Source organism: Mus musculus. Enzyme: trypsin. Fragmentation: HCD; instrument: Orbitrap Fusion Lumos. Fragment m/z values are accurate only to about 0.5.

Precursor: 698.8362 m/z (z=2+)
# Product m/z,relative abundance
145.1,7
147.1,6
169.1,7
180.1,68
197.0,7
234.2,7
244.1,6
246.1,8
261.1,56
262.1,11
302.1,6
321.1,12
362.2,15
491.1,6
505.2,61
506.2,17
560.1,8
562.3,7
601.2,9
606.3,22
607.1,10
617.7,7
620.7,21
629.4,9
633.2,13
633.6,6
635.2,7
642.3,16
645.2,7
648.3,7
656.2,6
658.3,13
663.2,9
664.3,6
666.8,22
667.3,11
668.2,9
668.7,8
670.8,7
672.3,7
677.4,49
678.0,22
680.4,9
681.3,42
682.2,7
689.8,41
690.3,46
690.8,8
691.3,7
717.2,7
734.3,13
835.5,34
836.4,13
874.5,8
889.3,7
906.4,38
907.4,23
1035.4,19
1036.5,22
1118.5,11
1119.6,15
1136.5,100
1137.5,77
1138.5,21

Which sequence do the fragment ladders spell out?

Precursor m/z = 698.8362, charge = 2+, neutral mass = 1395.658 Da.

y-ion series, C-terminus onward, starting at 19.018 (water plus a proton):
y1 147.1: +128.1 = K/Q
y2 234.2: +87.1 = S
y3 321.1: +86.9 = S
y5 505.2: +184.1 = a mass that would fit A + L/I, or P + S
y6 606.3: +101.1 = T
y7 734.3: +128.0 = K/Q
y8 835.5: +101.2 = T
y9 906.4: +70.9 = A
y10 1035.4: +129.0 = E
y11 1136.5: +101.1 = T
Last y -> MH+ (whole peptide): 260.2 = a mass that would fit E + M, or F + L/I, or L/I + M(+15.99), or P + Y

b ladder as read from the N-terminus, with a proton (1.007) as the base:
b2 261.1: +260.1 = a mass that would fit E + M, or F + L/I, or L/I + M(+15.99), or P + Y
b3 362.2: +101.1 = T
b4 491.1: +128.9 = E
b5 562.3: +71.2 = A
b6 663.2: +100.9 = T

These singly charged ions give only part of the sequence: {260.1}TEAT(K/Q)T{184.1}SS(K/Q).

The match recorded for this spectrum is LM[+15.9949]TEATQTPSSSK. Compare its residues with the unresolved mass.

LM[+15.9949] accounts for the 260.1 gap (calc. 260.119).
PS accounts for the 184.1 gap (calc. 184.085).
Peptide mass: 1395.655 Da (calculated).

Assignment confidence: 99%
Ions assigned: 147.1 (y1), 234.2 (y2), 244.1 (b2-NH3), 261.1 (b2), 321.1 (y3), 362.2 (b3), 491.1 (b4), 505.2 (y5), 506.2 (y5 M+1), 562.3 (b5), 606.3 (y6), 607.1 (y6 M+1), 633.2 (y12-H2O^2), 635.2 (a6), 642.3 (y12^2), 645.2 (b6-H2O), 663.2 (b6), 689.8 (parent-H2O^2), 717.2 (y7-NH3), 734.3 (y7), 835.5 (y8), 836.4 (y8 M+1), 874.5 (b8-H2O), 906.4 (y9), 907.4 (y9 M+1), 1035.4 (y10), 1118.5 (y11-H2O), 1119.6 (y11-NH3), 1136.5 (y11), 1137.5 (y11 M+1)